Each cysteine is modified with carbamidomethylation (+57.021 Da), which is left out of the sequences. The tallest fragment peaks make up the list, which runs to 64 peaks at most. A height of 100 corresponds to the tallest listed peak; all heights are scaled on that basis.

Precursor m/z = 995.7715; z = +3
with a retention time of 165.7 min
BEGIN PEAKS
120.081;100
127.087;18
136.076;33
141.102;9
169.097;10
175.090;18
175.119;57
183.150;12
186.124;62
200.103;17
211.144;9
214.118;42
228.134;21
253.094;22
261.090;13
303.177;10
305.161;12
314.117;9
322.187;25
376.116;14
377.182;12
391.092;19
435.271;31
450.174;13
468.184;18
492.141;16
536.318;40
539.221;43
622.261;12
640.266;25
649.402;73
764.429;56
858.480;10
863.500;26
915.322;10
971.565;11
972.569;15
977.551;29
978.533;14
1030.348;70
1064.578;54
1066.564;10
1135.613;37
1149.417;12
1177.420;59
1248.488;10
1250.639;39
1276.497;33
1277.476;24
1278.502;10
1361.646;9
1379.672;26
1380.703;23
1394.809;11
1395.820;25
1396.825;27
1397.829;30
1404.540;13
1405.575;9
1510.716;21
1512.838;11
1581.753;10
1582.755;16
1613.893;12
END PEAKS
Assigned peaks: y1 +R at 175.12, y2 +F at 322.19, y3 +L at 435.27, y4 +T at 536.32, y5 +L at 649.40, y6 +D at 764.43, y7 +V at 863.50, y8 +N at 977.55, y9 +S at 1064.58, y10 +A at 1135.61, y11 +D at 1250.64, y12 +E at 1379.67, y13 +M at 1510.72, y14 +A at 1581.75, b2 +HD at 253.09, b5 +GSA at 468.18, b6 +A at 539.22, b7 +T at 640.27, b9 +CD at 915.32, b10 +D at 1030.35, b11 +F at 1177.42, b12 +V at 1276.50, b13 +Q at 1404.54, y2-NH3 at 305.16, b5-H2O at 450.17, b7-H2O at 622.26, a11 at 1149.42, a12 at 1248.49, int(NV-CO) at 186.12, int(QA) at 200.10, int(NV) at 214.12, int(VQ) at 228.13, int(ME) at 261.09, int(MED) at 376.12, int(CDD) at 391.09, int(TCDD) at 492.14, Imm-F at 120.08, y14 iso1 at 1582.76
Peptide candidates:
* HDGSAATCDDFVQAMEDASNVDLTLFR [near certain]
Modified residues: only the fixed ones | Monoisotopic mass: 2984.2917 Da | Explained intensity: 75% | Source protein: Aminopeptidase N (pepN, B4EVC1) | Taxon: Proteus mirabilis | Precursor neutral mass: 2984.293 Da

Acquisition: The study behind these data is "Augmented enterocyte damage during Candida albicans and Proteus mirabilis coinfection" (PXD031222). Species in the dataset: Candida albicans and Proteus mirabilis HI4320. Sample details: strain: HI4320; medium: KBM cell culture medium; treatment: none (unconditioned medium); time: 5 h. Digest: trypsin. Run on Q Exactive HF.